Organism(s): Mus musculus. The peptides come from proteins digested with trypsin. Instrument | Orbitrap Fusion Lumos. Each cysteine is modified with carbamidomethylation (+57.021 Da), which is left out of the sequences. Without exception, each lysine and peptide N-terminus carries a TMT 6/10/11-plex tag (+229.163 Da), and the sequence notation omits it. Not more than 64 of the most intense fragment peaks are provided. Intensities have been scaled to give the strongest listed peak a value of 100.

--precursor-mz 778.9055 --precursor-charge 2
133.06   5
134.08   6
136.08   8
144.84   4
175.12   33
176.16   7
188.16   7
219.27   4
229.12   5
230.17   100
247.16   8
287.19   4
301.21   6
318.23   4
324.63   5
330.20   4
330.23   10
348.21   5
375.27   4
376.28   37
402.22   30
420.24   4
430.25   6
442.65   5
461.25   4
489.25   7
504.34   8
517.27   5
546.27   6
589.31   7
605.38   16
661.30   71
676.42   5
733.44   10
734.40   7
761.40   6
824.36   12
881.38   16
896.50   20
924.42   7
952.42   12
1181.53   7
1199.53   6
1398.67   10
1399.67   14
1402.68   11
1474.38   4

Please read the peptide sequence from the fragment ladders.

The precursor at m/z 778.9055 with charge 2+ has a neutral mass of 1555.796 Da.

y ladder, starting at 19.018 for water plus a proton, read from the C-terminus:
y1 376.28: +357.26 = K(+229.16)
y2 504.34: +128.06 = Q
y3 605.38: +101.04 = T
y4 676.42: +71.04 = A
y5 733.44: +57.02 = G
y6 896.50: +163.06 = Y
Spacing between the final y ion and MH+: 660.30 = a gap of unknown composition

b ladder, read from the N-terminal end, beginning with a proton (1.007):
b1 287.19: +286.18 = G with the terminal +229.16
b2 402.22: +115.03 = D
b3 489.25: +87.03 = S
b4 546.27: +57.02 = G
b5 661.30: +115.03 = D
b6 824.36: +163.06 = Y
b7 881.38: +57.02 = G
b8 952.42: +71.04 = A
b10 1181.53: +229.11 = maybe Q + T; order not shown
How far from the last b ion to MH+ minus water? 357.26 = K(+229.16)

Peptide: GDSGDYGATQK | calculated mass: 1555.788 Da.

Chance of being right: 99%
Annotated peaks: 136.08: imm(Y), 230.17: whole tag, 287.19: b1, 376.28: y1, 402.22: b2, 461.25: a3, 489.25: b3, 504.34: y2, 546.27: b4, 605.38: y3, 661.30: b5, 676.42: y4, 733.44: y5, 824.36: b6, 881.38: b7, 896.50: y6, 924.42: a8, 952.42: b8, 1181.53: b10